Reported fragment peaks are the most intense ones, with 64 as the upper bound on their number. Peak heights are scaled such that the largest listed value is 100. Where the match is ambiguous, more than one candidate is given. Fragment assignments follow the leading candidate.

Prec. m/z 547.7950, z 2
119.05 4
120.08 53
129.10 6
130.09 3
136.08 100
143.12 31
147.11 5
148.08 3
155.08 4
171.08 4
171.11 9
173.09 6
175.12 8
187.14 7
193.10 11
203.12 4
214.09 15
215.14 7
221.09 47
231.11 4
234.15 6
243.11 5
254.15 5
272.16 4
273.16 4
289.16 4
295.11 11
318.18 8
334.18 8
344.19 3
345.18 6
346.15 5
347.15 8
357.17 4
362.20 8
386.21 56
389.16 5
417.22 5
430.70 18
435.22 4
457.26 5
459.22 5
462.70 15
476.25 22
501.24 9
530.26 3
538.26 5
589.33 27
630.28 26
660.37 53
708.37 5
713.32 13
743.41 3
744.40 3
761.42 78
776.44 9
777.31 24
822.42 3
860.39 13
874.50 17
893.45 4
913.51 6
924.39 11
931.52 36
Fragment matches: 136.08 immonium Y, 761.42 y7+, 660.37 y6+, 221.09 b2+, 931.52 y9+, 143.12 int. GL-CO, 589.33 y5+, 476.25 y4+, 874.50 y8+, 193.10 a2+, 171.11 int. GL, 362.20 y3+, 334.18 b3+, 215.14 int. LT, 187.14 int. LT-CO, 345.18 y3-NH3+, 234.15 y2+, 173.09 int. TA, 913.51 y9-H2O+, 129.10 y1-H2O+, 459.22 y4-NH3+, 147.11 y1+, 243.11 int. NQ, 417.22 b4-H2O+, 457.26 y9-H2O++, 254.15 int. GLT-H2O, 155.08 int. TA-H2O, 435.22 b4+, 272.16 int. GLT, 130.09 y1-NH3+, 344.19 y3-H2O+, 743.41 y7-H2O+
Call: YGLTALNQSK (0.99)
Formula: C48H79N13O16
Theoretical neutral mass: 1093.5768 Da
Error: -1.2 ppm
Backbone bonds with an ion: 9 of 9
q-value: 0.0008
Protein match: Aspartate--tRNA ligase, cytoplasmic (RvY_00331-1, A0A1D1UCF3)
Precursor neutral mass: 1093.575 Da
Order not fixed by the main ion series: none

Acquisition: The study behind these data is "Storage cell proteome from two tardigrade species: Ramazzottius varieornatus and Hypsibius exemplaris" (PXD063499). The study covers Ramazzottius varieornatus and Hypsibius exemplaris. Recorded for this sample: material: storage cells; treatment: starved 48 h. Cleaved with trypsin. The peptide ions were fragmented by HCD; the mass spectrometer was Orbitrap Exploris 480.